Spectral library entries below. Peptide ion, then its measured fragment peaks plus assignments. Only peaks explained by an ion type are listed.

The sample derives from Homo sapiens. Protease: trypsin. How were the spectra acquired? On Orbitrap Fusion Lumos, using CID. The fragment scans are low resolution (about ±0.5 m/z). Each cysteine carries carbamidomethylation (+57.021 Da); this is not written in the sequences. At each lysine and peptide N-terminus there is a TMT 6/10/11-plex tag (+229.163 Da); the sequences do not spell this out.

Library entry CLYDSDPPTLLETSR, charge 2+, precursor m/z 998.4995
390.20 <2> = b1
503.31 <2> = b2
666.42 <2> = b3
781.44 <18> = b4
868.44 <2> = b5
965.54 <3> = b6-H2O
966.60 <1> = b6-H2O M+1
983.52 <64> = b6
984.61 <2> = b6 M+1
1013.70 <100> = y9
1215.67 <8> = y11
1493.74 <2> = y13
1504.82 <1> = b11
1633.81 <1> = b12
Probability correct: 99%